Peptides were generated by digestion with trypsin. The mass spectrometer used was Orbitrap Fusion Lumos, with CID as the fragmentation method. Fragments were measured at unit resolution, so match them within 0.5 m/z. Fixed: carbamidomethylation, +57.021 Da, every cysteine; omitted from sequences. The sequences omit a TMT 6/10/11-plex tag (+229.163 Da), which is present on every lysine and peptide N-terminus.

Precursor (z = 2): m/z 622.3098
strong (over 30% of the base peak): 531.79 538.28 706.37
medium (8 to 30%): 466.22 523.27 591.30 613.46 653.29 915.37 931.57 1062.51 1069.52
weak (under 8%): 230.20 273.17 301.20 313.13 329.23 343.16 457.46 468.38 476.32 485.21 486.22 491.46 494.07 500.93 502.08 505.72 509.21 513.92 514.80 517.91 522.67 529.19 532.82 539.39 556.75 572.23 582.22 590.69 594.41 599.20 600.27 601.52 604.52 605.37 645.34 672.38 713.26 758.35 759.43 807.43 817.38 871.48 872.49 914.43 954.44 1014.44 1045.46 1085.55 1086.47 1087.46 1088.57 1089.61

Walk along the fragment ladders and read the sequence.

Neutral mass 1242.605 Da (precursor m/z 622.3098, 2+).

We read the y series from the C-terminus, starting from water plus a proton (19.018):
y 538.28: +519.26 = a gap that this step does not resolve
y 653.29: +115.01 = D
y 915.37: +262.08 = maybe D + F, or D + M(+15.99), or M + M, or V + Y; order not shown
Step from the final y ion to the whole peptide (MH+): 328.24 = V with the terminal +229.16

Stepping through the b ions from the N-terminus, beginning from a proton (1.007):
b1 329.23: +328.22 = V with the terminal +229.16
b3 591.30: +262.07 = maybe D + F, or D + M(+15.99), or M + M, or V + Y; order not shown
b4 706.37: +115.07 = D
b5 807.43: +101.06 = T
b6 954.44: +147.01 = F
b7 1069.52: +115.08 = D
Subtract the last b ion from the whole peptide (MH+, less water): 156.08 = R

So far the sequence reads V<262.07>DTFDR, with masses in place of the unread parts.

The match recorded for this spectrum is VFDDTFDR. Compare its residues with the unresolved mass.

262.07 = FD (calculated 262.095)
Calculated mass 1242.608 Da; observed 1242.605 Da.

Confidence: near certain, 99%
Assignments: 329.23: b1; 538.28: y4; 539.39: y4 M+1; 591.30: b3; 613.46: parent-18^2; 653.29: y5; 706.37: b4; 807.43: b5; 915.37: y7; 954.44: b6; 1069.52: b7